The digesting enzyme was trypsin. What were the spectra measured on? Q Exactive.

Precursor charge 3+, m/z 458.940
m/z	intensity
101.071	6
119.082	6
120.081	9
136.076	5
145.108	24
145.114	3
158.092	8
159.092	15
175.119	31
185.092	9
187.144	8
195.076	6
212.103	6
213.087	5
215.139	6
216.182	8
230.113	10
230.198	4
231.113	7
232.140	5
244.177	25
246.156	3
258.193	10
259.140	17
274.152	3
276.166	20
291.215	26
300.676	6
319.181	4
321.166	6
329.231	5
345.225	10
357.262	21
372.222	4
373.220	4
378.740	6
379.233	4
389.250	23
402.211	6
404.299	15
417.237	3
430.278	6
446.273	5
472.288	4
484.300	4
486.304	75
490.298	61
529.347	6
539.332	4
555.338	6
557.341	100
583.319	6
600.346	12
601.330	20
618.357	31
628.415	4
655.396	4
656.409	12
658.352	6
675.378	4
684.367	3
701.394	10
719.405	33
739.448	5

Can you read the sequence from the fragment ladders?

Neutral precursor mass: 1373.798 Da, from m/z 458.940 at charge 3+.

y series, read from the C-terminus, starting from water plus a proton (19.018):
y1 175.119: +156.101 = R
y2 276.166: +101.047 = T
y3 389.250: +113.084 = L/I
y4 490.298: +101.048 = T
y5 618.357: +128.059 = Q
y6 719.405: +101.048 = T
What remains between the final y ion and the whole peptide (MH+)? 655.40 = an unresolved gap

b series, N-terminal end first, starting from the mass of a proton (1.007):
b1 244.177: +243.170 = V with the terminal +144.10
b2 357.262: +113.085 = L/I
b3 486.304: +129.042 = E
b4 557.341: +71.037 = A
b5 656.409: +99.068 = V

Result: [+144.1021]-VLEAVTQTLTR, 1373.800 Da (calculated). Note that the steps do not separate L from I.

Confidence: secure, 99%
What each peak is: 557.34 is b4+, 486.30 is b3+, 490.30 is y4+, 719.41 is y6+, 175.12 is y1+, 618.36 is y5+, 244.18 is b1+, 145.11 is intact tag, 389.25 is y3+, 357.26 is b2+, 601.33 is y5-NH3+, 276.17 is y2+, 259.14 is y2-NH3+, 600.35 is y5-H2O+, 656.41 is b5+, 701.39 is y6-H2O+, 230.11 is internal TQ, 216.18 is a1+, 158.09 is y1-NH3+, 187.14 is internal TL-CO, 212.10 is internal TQ-H2O, 215.14 is internal TL, 300.68 is y5-H2O++, 101.07 is Q immonium, 529.35 is a4+, 739.45 is b6-H2O+, 472.29 is y4-H2O+, 628.42 is a5+, 539.33 is b4-H2O+, 372.22 is y3-NH3+